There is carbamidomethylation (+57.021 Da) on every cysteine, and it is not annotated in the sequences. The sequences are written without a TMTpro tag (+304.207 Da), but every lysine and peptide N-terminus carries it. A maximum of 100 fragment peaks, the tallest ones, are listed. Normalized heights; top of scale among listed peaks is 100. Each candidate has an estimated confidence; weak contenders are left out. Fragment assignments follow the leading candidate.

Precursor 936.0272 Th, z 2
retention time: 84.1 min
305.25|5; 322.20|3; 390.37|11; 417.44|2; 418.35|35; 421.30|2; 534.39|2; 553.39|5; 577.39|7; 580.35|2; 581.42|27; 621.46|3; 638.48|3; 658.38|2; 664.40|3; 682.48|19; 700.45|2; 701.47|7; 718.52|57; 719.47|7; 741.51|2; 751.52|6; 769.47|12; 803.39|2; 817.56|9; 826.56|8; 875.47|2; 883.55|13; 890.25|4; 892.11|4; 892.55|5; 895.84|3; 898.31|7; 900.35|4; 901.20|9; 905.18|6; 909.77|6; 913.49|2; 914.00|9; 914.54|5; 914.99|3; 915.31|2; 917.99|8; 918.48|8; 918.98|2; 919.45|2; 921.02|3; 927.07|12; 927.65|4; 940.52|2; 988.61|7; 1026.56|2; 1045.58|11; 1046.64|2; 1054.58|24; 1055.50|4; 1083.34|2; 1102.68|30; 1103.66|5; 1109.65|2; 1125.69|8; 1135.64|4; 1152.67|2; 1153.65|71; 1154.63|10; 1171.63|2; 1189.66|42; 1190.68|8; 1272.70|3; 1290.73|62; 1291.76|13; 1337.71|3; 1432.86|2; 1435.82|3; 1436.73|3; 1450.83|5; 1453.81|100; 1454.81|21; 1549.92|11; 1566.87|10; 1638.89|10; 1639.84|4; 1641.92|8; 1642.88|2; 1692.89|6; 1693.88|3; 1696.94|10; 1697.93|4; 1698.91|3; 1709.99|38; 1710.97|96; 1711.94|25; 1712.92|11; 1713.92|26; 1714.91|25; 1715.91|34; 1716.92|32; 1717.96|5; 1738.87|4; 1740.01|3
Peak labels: y2 +FR = 322.20; y3 +V = 421.30; y4 +L = 534.39; y5 +S = 621.46; y6 +P = 718.52; y7 +V = 817.56; y9 +GN = 988.61; y10 +G = 1045.58; y11 +G = 1102.68; y12 +S = 1189.66; y13 +T = 1290.73; y14 +Y = 1453.81; b1 +L = 418.35; b2 +Y = 581.42; b3 +T = 682.48; b4 +S = 769.47; b5 +G = 826.56; b6 +G = 883.55; b7 +G = 940.52; b8 +N = 1054.58; b9 +V = 1153.65; b11 +PS = 1337.71; b12 +L = 1450.83; b13 +V = 1549.92; b14 +F = 1696.94; y2-17 = 305.25; y6-18 = 700.45; y6-17 = 701.47; y8-18 = 913.49; y8-17 = 914.54; y12-18 = 1171.63; y13-18 = 1272.70; y14-18 = 1435.82; b3-18 = 664.40; b4-18 = 751.52; b9-18 = 1135.64; b12-18 = 1432.86; a1 = 390.37; a2 = 553.39; a4 = 741.51; a8 = 1026.56; a9 = 1125.69; precursor-18^2+ = 927.07; y6 isotope = 719.47; y10 isotope = 1046.64; b8 isotope = 1055.50; y11 isotope = 1103.66; b9 isotope = 1154.63; y12 isotope = 1190.68; y13 isotope = 1291.76; y14 isotope = 1454.81; b14 isotope = 1697.93
Candidate sequences:
1) LYTSGGGNVPSLVFR (90%)
PTMs: only the fixed ones; Theoretical neutral mass: 1870.0273 Da; Precursor error: +6.7 ppm; Bond coverage: 14 of 14; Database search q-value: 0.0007

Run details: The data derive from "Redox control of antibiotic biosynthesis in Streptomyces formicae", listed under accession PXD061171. The sample material stems from Streptomyces formicae. Biomass from SFM agar (5 days, cellophane) lysed in SDS, chloroform/methanol precipitation, trypsin digestion in SDC, TMT16plex labelling, pooled, high-pH reversed-phase fractionation, LC-MS/MS on Orbitrap Eclipse. Recorded for this sample: material: whole-cell biomass; medium: SFM agar; time: 5 days growth. The proteins underwent trypsin digestion. How were the spectra acquired? On Orbitrap Eclipse, using CID. Low-resolution MS/MS; allow 0.5 m/z on fragment masses.